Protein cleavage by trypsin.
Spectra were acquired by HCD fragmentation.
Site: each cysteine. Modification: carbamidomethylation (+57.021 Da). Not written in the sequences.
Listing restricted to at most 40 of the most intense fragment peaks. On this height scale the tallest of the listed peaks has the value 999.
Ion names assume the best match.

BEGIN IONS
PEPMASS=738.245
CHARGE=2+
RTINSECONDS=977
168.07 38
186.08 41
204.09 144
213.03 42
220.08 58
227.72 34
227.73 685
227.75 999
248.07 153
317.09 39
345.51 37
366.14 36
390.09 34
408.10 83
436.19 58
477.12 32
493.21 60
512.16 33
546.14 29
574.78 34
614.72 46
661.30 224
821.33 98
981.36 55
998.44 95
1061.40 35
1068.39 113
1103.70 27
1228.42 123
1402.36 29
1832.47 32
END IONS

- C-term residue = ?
  K (lysine).

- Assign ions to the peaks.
  436.19 (y3 +CEK), 493.21 (y4 +G), 661.30 (y6 +PA), 821.33 (y7 +C), 981.36 (y8 +C), 1068.39 (y9 +S), 1228.42 (y10 +C), 614.72 (y10 2+), 248.07 (b2 +SC), 408.10 (b3 +C), 390.09 (b3-H2O), 477.12 (b4-H2O), 220.08 (a2)

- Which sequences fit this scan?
    SCCSCCPAGCEK (99%)

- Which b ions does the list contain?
  b2 and b3.

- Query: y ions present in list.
  y3, y4, y6, y7, y8, y9 and y10.

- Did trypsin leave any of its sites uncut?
  None present.

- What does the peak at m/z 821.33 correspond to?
  At m/z 821.33 the ion is y7, which denotes the last 7 residues (CPAGCEK), charge 1+.